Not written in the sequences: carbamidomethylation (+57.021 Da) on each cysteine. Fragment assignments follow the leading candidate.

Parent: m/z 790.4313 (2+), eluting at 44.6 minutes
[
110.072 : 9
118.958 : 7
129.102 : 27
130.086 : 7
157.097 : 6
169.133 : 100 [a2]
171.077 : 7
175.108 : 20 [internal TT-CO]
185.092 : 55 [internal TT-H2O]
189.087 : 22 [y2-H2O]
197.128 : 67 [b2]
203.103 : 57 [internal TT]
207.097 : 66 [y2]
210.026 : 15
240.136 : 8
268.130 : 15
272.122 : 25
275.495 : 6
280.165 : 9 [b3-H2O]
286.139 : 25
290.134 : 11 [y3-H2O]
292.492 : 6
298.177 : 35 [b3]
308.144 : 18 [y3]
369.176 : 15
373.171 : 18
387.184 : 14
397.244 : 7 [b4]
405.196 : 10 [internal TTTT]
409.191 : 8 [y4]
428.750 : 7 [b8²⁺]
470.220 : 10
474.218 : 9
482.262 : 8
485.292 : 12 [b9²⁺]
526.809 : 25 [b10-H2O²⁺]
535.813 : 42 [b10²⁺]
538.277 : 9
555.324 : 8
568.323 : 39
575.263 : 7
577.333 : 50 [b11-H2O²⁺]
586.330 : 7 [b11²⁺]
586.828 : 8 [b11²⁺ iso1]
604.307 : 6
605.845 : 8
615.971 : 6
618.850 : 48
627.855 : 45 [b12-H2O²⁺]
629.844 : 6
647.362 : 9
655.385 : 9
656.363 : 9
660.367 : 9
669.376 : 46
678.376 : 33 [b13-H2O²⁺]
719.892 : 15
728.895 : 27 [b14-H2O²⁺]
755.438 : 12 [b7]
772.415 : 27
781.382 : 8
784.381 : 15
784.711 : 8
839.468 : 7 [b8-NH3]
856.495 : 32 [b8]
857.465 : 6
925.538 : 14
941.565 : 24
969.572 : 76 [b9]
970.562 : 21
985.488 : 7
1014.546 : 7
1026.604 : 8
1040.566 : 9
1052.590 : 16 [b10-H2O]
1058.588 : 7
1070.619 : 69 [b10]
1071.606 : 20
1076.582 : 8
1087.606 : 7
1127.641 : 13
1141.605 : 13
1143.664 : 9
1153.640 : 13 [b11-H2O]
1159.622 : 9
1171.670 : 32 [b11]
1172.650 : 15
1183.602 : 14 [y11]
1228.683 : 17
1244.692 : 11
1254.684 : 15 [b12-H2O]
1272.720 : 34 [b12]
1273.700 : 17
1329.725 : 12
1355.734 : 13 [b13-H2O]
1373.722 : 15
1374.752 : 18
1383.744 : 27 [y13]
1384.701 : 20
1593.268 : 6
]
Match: PVTVTRTTITTTTTS, high, 99%
Elemental formula: C66H118N18O26; Theoretical neutral mass: 1578.8465 Da; Explained intensity: 57%; Bond coverage: 10 of 14; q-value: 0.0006; Species: Homo sapiens

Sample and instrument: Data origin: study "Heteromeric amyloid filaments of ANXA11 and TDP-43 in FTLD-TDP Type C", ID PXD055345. The sample is from Homo sapiens. Conditions of this sample: material: prefrontal cortex, sarkosyl-insoluble filament extract; clinical group: FTLD-TDP type C; extract: sarkosyl-insoluble, chymotrypsin digest; fraction: 4. Digest: chymotrypsin. The instrument in this experiment was Q Exactive Plus; ions were fragmented by HCD.